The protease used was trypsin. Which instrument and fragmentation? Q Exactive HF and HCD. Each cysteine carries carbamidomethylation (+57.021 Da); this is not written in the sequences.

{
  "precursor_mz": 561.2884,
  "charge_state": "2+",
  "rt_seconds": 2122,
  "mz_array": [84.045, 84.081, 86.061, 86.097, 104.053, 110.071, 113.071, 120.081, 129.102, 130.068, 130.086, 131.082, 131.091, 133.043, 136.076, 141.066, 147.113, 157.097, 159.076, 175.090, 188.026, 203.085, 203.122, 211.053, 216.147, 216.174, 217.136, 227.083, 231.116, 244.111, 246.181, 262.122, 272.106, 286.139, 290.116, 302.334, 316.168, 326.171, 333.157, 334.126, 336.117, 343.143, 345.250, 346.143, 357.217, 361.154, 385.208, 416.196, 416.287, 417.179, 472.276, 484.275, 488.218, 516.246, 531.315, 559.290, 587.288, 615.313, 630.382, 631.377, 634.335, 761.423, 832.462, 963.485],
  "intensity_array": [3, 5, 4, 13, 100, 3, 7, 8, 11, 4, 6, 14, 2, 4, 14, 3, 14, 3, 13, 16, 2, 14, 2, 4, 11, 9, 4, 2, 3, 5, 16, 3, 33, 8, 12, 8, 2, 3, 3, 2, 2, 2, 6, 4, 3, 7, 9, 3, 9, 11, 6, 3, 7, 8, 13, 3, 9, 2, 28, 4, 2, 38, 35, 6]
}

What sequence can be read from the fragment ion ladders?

Precursor at m/z 561.2884 and 2+, hence neutral mass 1120.562 Da.

y series, read from the C-terminus, starting from water plus a proton (19.018):
y1 147.113: +128.095 = K
y2 246.181: +99.068 = V
y3 345.250: +99.069 = V
y4 416.287: +71.037 = A
y5 531.315: +115.028 = D
y6 630.382: +99.067 = V
y7 761.423: +131.041 = M
y8 832.462: +71.039 = A
Subtracting the last y ion from MH+: 289.11 = an unread stretch

b-ion series, N-terminus onward, starting at 1.007 (a proton):
b2 159.076: +158.069 = a mass that would fit A + S, or G + T
b3 290.116: +131.040 = M
b4 361.154: +71.038 = A

Result: [158.069]MAMVDAVVK, incomplete where a mass is shown.

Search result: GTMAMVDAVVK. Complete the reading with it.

158.069: GT, 158.069 by calculation
Its calculated mass is 1120.562 Da, and the precursor gives 1120.562.

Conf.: 99%
Ions assigned: K-NH3 immonium 84.08 | M immonium 104.05 | y1-H2O 129.10 | y1-NH3 130.09 | a2 131.08 | b2-H2O 141.07 | y1 147.11 | b2 159.08 | internal MA-CO 175.09 | internal MA 203.09 | internal MV-CO 203.12 | internal MV 231.12 | y2 246.18 | a3 262.12 | b3-H2O 272.11 | internal VDA 286.14 | b3 290.12 | a4 333.16 | internal MAM 334.13 | b4-H2O 343.14 | y3 345.25 | internal MVD 346.14 | b4 361.15 | internal VDAV 385.21 | y4 416.29 | internal AMVD 417.18 | y5 531.32 | y6 630.38 | y7 761.42 | y8 832.46